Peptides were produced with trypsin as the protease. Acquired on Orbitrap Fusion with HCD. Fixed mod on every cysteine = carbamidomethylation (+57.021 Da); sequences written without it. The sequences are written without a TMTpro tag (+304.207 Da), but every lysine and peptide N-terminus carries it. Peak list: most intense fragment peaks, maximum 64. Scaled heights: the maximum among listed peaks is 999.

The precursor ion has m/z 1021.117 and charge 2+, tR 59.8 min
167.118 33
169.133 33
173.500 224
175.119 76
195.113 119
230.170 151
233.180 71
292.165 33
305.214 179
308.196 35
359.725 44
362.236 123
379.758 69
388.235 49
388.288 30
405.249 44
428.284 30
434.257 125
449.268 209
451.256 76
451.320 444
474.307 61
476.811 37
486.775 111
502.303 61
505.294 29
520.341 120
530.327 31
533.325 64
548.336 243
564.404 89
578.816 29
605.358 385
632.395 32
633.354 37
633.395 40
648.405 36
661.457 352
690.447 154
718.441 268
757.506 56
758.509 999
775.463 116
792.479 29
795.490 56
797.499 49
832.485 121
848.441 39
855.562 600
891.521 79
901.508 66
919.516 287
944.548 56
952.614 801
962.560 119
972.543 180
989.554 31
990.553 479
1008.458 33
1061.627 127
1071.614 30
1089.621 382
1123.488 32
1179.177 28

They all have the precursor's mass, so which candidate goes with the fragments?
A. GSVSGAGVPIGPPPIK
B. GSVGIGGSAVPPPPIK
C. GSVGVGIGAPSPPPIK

Answer: B

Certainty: near certain, 99%
Fragment matches: {"451.320": "y1 +K", "564.404": "y2 +I", "661.457": "y3 +P", "758.509": "y4 +P", "855.562": "y5 +P", "952.614": "y6 +P", "362.236": "b1 +G", "449.268": "b2 +S", "548.336": "b3 +V", "605.358": "b4 +G", "718.441": "b5 +I", "775.463": "b6 +G", "832.485": "b7 +G", "919.516": "b8 +S", "990.553": "b9 +A", "1089.621": "b10 +V", "530.327": "b3-H2O", "901.508": "b8-H2O", "972.543": "b9-H2O", "1071.614": "b10-H2O", "520.341": "a3", "690.447": "a5", "891.521": "a8", "962.560": "a9", "1061.627": "a10", "167.118": "internal PP-CO", "195.113": "internal PP", "292.165": "internal PPP", "308.196": "internal PPI", "405.249": "internal PPPI", "502.303": "internal PPPPI", "305.214": "whole tag"}